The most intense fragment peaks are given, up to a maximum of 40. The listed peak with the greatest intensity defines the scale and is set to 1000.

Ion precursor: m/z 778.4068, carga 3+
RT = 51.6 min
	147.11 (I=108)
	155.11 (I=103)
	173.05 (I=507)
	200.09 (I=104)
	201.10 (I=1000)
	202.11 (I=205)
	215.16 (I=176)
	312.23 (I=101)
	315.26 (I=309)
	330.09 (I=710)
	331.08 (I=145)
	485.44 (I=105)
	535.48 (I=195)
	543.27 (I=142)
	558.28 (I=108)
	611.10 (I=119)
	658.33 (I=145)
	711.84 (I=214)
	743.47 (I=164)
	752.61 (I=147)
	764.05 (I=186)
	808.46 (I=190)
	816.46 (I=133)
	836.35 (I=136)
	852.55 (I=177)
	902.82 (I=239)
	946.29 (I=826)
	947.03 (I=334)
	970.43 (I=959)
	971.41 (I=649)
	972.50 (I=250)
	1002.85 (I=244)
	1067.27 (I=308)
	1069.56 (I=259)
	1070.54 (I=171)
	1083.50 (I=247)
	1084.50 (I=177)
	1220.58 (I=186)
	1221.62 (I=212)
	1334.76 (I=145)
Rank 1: AEEISTAQAVIHLPGSASANAPAK
Confidence in the match: 99%
Formula: C100H165N29O35
Mass error: -1.6 ppm
Explained intensity: 69%
Bond coverage: 11 of 23
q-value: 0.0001
Observed mass: 2332.199 Da
Residues whose order the peaks leave open: A1-E2, T6-Q8, A9-I11, P14-A17, S18-A21, P22-A23
Fragment annotation:
y1	147.11
a2	173.05
y2-18	200.09
b2	201.10
y3	315.26
b3	330.09
y13(2+)	611.10
y7	658.33
y22(3+)	711.84
y16-18(2+)	743.47
y16(2+)	752.61
y9 or y17(2+)	816.46
y19(2+)	902.82
y20(2+)	946.29
y11	970.43
y11 13C	971.41
y21(2+)	1002.85
y22(2+)	1067.27
y12	1083.50
y12 13C	1084.50
y13	1220.58

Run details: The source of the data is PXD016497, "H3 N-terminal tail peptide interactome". The sample was taken from Xenopus laevis. Sample details: material: egg extract; extract: biotinylated H3.3 N-terminal tail peptide pull-down, streptavidin beads. Digested with trypsin. Tandem mass spectra were obtained on Orbitrap Fusion by means of HCD fragmentation. The fragment scans are low resolution (about ±0.5 m/z).